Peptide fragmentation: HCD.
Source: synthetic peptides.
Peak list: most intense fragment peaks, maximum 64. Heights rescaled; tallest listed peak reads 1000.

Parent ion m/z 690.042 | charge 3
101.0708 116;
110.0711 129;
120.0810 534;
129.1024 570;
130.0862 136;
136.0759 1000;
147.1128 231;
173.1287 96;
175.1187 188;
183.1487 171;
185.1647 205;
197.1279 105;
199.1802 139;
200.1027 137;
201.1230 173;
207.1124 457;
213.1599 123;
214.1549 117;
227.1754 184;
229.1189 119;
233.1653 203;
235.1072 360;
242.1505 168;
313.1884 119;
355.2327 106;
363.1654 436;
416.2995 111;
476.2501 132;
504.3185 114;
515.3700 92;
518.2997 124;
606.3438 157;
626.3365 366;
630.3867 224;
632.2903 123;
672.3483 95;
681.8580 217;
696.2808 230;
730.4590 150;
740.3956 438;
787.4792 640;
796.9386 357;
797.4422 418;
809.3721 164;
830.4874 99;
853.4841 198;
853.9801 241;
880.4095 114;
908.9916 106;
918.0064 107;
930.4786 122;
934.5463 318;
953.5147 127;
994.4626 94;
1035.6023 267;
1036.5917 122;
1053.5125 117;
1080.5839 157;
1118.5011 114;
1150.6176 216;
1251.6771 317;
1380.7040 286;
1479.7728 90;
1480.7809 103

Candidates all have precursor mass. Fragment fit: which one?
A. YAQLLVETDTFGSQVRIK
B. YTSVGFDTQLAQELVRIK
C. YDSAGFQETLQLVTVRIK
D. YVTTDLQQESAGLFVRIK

Option A: YAQLLVETDTFGSQVRIK. Counting the matched b and y ions gives 19 for A, 3 for B, 3 for C and 3 for D.

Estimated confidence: very high
Fragment annotation: [(147.11, "y1"), (416.30, "y3"), (515.37, "y4"), (730.46, "y6"), (787.48, "y7"), (934.55, "y8"), (1035.60, "y9"), (518.30, "y9^2+"), (1150.62, "y10"), (1251.68, "y11"), (626.34, "y11^2+"), (1380.70, "y12"), (1479.77, "y13"), (740.40, "y13^2+"), (796.94, "y14^2+"), (853.48, "y15^2+"), (235.11, "b2"), (363.17, "b3"), (476.25, "b4"), (129.10, "y1-H2O"), (130.09, "y1-NH3"), (681.86, "y12-H2O^2+"), (908.99, "y16-NH3^2+"), (207.11, "a2"), (185.16, "int LV-CO"), (199.18, "int LL-CO"), (200.10, "int AQ"), (201.12, "int VE-CO"), (213.16, "int LV"), (214.15, "int QL-CO"), (227.18, "int LL"), (229.12, "int VE"), (242.15, "int QL"), (313.19, "int AQL"), (355.23, "int QLL"), (101.07, "immonium Q"), (120.08, "immonium F"), (136.08, "immonium Y"), (797.44, "y14^2+ M+1"), (853.98, "y15^2+ M+1"), (1480.78, "y13 M+1")]